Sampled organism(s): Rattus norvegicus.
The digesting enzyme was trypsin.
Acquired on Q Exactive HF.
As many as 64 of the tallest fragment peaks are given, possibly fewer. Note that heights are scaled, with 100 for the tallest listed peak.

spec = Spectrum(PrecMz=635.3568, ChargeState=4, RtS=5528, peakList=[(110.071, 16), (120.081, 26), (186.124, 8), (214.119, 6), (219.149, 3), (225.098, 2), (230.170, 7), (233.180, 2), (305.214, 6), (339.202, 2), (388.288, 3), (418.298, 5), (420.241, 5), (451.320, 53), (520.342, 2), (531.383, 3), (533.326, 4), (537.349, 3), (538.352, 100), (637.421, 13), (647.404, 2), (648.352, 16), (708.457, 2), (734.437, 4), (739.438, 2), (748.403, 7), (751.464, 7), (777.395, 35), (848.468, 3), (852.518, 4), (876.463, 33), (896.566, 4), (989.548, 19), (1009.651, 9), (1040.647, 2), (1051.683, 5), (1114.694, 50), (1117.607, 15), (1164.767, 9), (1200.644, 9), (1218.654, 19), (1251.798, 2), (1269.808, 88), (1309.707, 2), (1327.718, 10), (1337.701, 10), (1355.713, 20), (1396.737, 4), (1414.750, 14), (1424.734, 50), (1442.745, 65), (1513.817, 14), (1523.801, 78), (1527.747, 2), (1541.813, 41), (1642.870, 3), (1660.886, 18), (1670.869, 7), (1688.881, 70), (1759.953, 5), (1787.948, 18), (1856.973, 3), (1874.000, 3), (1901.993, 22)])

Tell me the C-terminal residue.
K (lysine).

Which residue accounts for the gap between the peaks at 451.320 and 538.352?
With a residue mass of 87.032, serine (S) matches the gap of 87.032.

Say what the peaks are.
m/z 538.352: y2
m/z 1523.801: b11-H2O
m/z 1688.881: b12
m/z 1442.745: b10
m/z 451.320: y1
m/z 1424.734: b10-H2O
m/z 1541.813: b11
m/z 777.395: b4
m/z 876.463: b5
m/z 120.081: imm(F)
m/z 1901.993: b14
m/z 1355.713: b9
m/z 1218.654: b8
m/z 989.548: b6
m/z 1787.948: b13
m/z 1660.886: a12
m/z 110.071: imm(H)
m/z 648.352: b3
m/z 1117.607: b7
m/z 1414.750: a10
m/z 1513.817: a11
m/z 637.421: y3
m/z 1337.701: b9-H2O
m/z 1327.718: a9
m/z 1200.644: b8-H2O
m/z 186.124: int(VN-CO)
m/z 751.464: y4
m/z 1670.869: b12-H2O
m/z 305.214: cleaved tag
m/z 214.119: int(VN)
m/z 1759.953: a13
m/z 420.241: b1
m/z 533.326: b2
m/z 734.437: y4-NH3
m/z 848.468: a5
m/z 1874.000: a14
m/z 225.098: int(HS)
m/z 520.342: y2-H2O

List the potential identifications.
(tmtpro)-DLDEVLQTHSVFVNVSK(tmtpro) [high, 99%]

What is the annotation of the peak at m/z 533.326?
The ion b2 accounts for m/z 533.326: the first 2 residues (DL), charge 1+.

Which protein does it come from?
Ribosome maturation protein SBDS (Sbds, Q5RK30), residues 46 to 62.